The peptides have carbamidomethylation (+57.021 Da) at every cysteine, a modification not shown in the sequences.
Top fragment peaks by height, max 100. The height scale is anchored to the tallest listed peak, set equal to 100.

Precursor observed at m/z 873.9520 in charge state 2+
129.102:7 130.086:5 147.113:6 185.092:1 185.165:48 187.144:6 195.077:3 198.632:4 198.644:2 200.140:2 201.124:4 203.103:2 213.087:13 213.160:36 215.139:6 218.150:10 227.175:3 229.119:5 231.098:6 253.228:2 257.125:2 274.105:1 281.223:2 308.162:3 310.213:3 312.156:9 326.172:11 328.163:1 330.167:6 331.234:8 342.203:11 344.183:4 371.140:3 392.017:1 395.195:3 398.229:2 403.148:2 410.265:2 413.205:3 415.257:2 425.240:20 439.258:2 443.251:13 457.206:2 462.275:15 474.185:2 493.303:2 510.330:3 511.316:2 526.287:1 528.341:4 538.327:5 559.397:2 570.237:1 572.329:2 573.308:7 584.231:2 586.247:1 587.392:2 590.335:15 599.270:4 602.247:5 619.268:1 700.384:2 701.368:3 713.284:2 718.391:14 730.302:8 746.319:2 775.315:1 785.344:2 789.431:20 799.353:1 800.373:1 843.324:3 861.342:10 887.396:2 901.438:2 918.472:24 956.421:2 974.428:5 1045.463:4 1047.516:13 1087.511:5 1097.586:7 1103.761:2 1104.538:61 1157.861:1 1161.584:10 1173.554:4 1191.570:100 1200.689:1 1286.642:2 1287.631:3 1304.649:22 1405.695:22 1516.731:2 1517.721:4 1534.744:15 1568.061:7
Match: LVETLSGEEAQQMLAK, probability 99%
Monoisotopic mass: 1745.8870 Da; Mass error: +1.4 ppm; Share of listed intensity explained: 81%; Backbone bonds with an ion: 14 of 15; Precursor neutral mass: 1745.889 Da; Order not shown by the fragments: L1-V2
Peak labels: 129.102 (y1-H2O+); 130.086 (y1-NH3+); 147.113 (y1+); 185.165 (a2+); 187.144 (int TL-CO); 200.140 (y2-H2O+); 201.124 (y2-NH3+); 203.103 (int ET-CO); 213.087 (int ET-H2O); 213.160 (b2+); 215.139 (int TL); 218.150 (y2+); 229.119 (int VE); 231.098 (int ET); 257.125 (int QQ); 274.105 (int SGE); 312.156 (int VET-H2O); 326.172 (int ETL-H2O); 328.163 (int AQQ); 330.167 (int VET); 331.234 (y3+); 342.203 (b3+); 344.183 (int ETL); 403.148 (int SGEE); 415.257 (a4+); 425.240 (b4-H2O+); 443.251 (b4+); 457.206 (int EAQQ); 462.275 (y4+); 538.327 (b5-H2O+); 573.308 (y5-NH3+); 590.335 (y5+); 700.384 (b7+); 701.368 (y6-NH3+); 718.391 (y6+); 789.431 (y7+); 901.438 (y8-NH3+); 918.472 (y8+); 1047.516 (y9+); 1087.511 (y10-NH3+); 1104.538 (y10+); 1173.554 (y11-H2O+); 1191.570 (y11+); 1286.642 (y12-H2O+); 1287.631 (y12-NH3+); 1304.649 (y12+); 1405.695 (y13+); 1516.731 (y14-H2O+); 1517.721 (y14-NH3+); 1534.744 (y14+)

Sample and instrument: Sample details: organism: Treponema phagedenis; material: cell pellet. The proteins underwent trypsin digestion. The instrument in this experiment was Q Exactive.